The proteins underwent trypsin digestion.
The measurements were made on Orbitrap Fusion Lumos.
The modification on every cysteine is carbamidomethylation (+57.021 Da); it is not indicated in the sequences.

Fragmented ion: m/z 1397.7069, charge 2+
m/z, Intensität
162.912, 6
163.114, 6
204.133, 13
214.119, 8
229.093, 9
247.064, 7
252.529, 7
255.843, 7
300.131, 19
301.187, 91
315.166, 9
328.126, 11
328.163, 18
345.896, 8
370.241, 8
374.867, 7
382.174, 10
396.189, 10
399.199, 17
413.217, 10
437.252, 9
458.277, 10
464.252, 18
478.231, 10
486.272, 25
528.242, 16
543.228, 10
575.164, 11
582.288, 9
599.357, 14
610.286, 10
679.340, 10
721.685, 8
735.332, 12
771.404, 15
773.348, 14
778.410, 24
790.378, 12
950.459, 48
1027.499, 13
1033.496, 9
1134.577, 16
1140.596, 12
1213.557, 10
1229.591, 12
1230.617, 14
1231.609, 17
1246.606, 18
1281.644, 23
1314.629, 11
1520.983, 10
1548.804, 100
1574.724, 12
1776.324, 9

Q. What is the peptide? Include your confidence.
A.
  VNNALDYQTNIPGIFAIGDVNTYPGK - 0.99

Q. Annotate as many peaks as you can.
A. 1548.80 (y15); 301.19 (y3); 950.46 (y9); 486.27 (internal PGIFA); 778.41 (y7); 1281.64 (y12); 300.13 (internal NNA); 328.16 (b3); 464.25 (y4); 1246.61 (b11); 399.20 (b4); 1134.58 (y11); 773.35 (b7-NH3); 599.36 (internal PGIFAI); 204.13 (y2); 790.38 (b7); 1229.59 (b11-NH3); 610.29 (b6-NH3); 413.22 (internal NNAL); 382.17 (b4-NH3); 679.34 (y6); 478.23 (internal VNTY); 315.17 (internal VNT); 229.09 (internal NN); 214.12 (b2)

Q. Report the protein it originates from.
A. Ferredoxin--NADP reductase (Fjoh_1507, A5FJT9), residues 268 to 293.

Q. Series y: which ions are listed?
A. y2, y3, y4, y6, y7, y9, y11, y12 and y15.

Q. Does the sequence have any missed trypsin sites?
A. Zero missed sites.

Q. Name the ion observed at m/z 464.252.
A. For m/z 464.252, the assignment is y4: the last 4 residues (YPGK), charge 1+.